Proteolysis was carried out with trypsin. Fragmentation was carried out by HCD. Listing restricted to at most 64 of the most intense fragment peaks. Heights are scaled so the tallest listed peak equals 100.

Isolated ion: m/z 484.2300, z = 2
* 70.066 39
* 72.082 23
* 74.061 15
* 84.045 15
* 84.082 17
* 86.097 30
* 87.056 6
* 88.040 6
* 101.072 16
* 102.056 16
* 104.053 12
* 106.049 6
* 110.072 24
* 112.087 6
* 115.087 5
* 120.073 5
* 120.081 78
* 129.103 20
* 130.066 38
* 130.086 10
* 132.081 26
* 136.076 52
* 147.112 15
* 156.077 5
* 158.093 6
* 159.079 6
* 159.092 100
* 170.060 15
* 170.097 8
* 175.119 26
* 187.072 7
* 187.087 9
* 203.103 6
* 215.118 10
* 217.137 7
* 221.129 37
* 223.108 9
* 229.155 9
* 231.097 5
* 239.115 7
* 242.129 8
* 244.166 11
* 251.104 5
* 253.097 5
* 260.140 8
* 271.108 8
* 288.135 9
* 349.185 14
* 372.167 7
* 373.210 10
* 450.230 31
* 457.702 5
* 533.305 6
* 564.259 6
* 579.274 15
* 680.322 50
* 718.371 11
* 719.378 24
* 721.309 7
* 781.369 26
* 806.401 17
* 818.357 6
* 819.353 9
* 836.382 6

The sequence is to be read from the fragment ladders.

Precursor neutral mass is 966.445 Da (m/z 484.2300, charge state 2+).

Here is the y series, read from the C-terminus and starting from water plus a proton (19.018):
y1 175.119: +156.101 = R
y3 349.185: +174.066 = maybe S + S
y4 450.230: +101.045 = T
y5 579.274: +129.044 = E
y6 680.322: +101.048 = T
y7 781.369: +101.047 = T
Last y ion to whole peptide (MH+): 186.08 = W

The steps fix WTTET[174.066]R, where a mass stands for residues that they leave open.

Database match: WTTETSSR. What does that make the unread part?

Gap 174.066 -> SS (174.064)
The peptide's calculated mass is 966.441 Da.

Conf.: firm
Matched peaks: 74.061 T immonium; 84.045 E-H2O immonium; 102.056 E immonium; 112.087 R-NH3 immonium; 158.093 y(1)-NH3; 159.092 W immonium; 175.119 y(1); 260.140 a(2); 288.135 b(2); 349.185 y(3); 450.230 y(4); 579.274 y(5); 680.322 y(6); 781.369 y(7)